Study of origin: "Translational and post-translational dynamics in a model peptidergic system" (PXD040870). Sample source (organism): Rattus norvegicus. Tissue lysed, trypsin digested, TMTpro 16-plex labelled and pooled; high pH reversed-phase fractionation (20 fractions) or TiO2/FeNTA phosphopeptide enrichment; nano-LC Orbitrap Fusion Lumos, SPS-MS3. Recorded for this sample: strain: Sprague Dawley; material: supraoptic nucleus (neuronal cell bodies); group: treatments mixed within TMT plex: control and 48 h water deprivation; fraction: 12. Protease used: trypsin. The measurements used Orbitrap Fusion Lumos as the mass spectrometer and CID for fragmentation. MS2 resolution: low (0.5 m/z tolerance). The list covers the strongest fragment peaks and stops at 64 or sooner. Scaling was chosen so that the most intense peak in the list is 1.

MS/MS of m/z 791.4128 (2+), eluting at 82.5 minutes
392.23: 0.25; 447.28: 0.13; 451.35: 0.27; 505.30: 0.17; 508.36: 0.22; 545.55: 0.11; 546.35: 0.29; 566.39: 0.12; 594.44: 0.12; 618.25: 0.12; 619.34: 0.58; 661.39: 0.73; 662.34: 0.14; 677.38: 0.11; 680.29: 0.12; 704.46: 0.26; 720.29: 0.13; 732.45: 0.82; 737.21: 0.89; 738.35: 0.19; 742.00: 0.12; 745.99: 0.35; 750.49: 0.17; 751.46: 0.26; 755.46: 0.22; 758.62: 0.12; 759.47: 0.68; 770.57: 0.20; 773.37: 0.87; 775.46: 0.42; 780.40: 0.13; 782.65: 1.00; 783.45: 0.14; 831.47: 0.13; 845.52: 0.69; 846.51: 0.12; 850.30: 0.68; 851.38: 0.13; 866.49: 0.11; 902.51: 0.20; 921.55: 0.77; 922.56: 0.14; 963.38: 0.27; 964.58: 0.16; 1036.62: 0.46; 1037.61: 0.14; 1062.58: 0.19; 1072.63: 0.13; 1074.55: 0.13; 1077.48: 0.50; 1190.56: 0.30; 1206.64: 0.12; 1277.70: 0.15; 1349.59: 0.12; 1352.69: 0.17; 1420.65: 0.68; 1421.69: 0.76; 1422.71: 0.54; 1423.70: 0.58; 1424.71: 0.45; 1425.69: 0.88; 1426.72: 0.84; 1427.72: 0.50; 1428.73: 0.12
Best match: [TMTpro]-SLNILGC[Carbamidomethyl]C[Carbamidomethyl]QGR [99%]
Modifications: a TMTpro tag on the N-terminus, carbamidomethylation on C7 and carbamidomethylation on C8 | Monoisotopic mass: 1580.8088 Da | Precursor error: +1.4 ppm | Explained intensity: 34% | Backbone bonds with an ion: 7 of 10 | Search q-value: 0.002 | From protein: Vacuolar protein sorting-associated protein 45 (Vps45, O08700) | Order not shown by the fragments: C8-R11
Identified fragments: prec-H2O^2 782.65, y6 737.21, b4 732.45, b5 845.52, y7 850.30, b3 619.34, y9 1077.48, y10 1190.56, y8 963.38, a4 704.46, b1 392.23, b6 902.51, y6+i 738.35, b7 1062.58, b2 505.30, y7+i 851.38, b5+i 846.51, y5 680.29